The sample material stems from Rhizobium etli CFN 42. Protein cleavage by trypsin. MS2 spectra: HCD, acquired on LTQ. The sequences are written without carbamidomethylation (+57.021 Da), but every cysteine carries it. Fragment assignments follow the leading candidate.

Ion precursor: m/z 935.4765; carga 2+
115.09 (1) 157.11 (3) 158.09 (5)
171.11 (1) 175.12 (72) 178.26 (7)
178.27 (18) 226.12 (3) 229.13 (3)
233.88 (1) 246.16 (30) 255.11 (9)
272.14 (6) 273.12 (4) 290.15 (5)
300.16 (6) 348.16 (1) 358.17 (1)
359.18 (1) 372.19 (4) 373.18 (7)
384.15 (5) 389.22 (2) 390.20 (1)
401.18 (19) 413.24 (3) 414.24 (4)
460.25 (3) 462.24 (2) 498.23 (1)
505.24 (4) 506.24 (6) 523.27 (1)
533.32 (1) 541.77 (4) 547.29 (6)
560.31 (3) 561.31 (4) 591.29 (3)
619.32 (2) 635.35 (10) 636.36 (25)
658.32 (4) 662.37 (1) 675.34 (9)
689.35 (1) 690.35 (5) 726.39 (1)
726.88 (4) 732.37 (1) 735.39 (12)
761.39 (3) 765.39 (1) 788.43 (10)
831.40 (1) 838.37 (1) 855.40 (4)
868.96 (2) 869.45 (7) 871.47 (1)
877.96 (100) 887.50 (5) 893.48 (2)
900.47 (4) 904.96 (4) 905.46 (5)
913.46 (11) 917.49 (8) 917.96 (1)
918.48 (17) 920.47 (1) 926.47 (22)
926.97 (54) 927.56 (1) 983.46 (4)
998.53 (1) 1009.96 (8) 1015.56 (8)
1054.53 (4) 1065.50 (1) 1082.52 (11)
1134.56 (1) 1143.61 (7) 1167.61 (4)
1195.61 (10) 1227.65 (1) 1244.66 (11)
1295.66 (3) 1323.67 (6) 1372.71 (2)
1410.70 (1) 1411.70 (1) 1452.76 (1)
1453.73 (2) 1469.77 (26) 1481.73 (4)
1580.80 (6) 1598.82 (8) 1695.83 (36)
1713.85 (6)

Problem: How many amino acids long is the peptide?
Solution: 16 amino acid residues.

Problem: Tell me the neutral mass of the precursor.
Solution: M = (m/z − 1.00728) × 2 = 1868.938 Da.

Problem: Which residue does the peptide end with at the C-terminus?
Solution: R, arginine.

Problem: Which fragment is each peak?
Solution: 157.11 [y1-H2O]; 158.09 [y1-NH3]; 171.11 [internal-AV]; 175.12 [y1]; 226.12 [internal-PQ]; 255.11 [b2-NH3]; 272.14 [b2]; 273.12 [y2-NH3]; 290.15 [y2]; 358.17 [internal-QTQ]; 372.19 [y3-NH3]; 373.18 [a3]; 384.15 [b3-NH3]; 389.22 [y3]; 401.18 [b3]; 460.25 [y4]; 498.23 [b4]; 541.77 [b9(2+)]; 547.29 [y5]; 658.32 [y6-NH3]; 675.34 [y6]; 726.39 [y13-H2O(2+)]; 726.88 [y13-NH3(2+)]; 732.37 [b13-H2O(2+)]; 735.39 [y13(2+)]; 788.43 [y7]; 838.37 [b7-NH3]; 855.40 [b7]; 868.96 [y15-H2O(2+)]; 869.45 [y15-NH3(2+)]; 877.96 [y15(2+)]; 887.50 [y8]; 926.47 [parent-H2O(2+)]; 926.97 [parent-NH3(2+)]; 983.46 [b8]; 998.53 [y9-NH3]; 1015.56 [y9]; 1054.53 [a9]; 1065.50 [b9-NH3]; 1082.52 [b9]; 1143.61 [y10]; 1167.61 [a10]; 1195.61 [b10]; 1244.66 [y11]; 1323.67 [b11]; 1410.70 [b12]; 1411.70 [b12 M+1]; 1452.76 [y13-NH3]; 1469.77 [y13]; 1481.73 [b13]; 1580.80 [b14]; 1598.82 [y14]; 1695.83 [b15]

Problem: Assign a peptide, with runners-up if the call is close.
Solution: DREPQTQQVIQSAVDR
Probability correct: 99%

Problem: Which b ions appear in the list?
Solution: b2, b3, b4, b7, b8, b9, b10, b11, b12, b13, b14 and b15.

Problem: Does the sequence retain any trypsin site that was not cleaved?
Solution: 1 left uncut: after R2.

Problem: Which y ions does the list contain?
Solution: y1, y2, y3, y4, y5, y6, y7, y8, y9, y10, y11, y13, y14 and y15.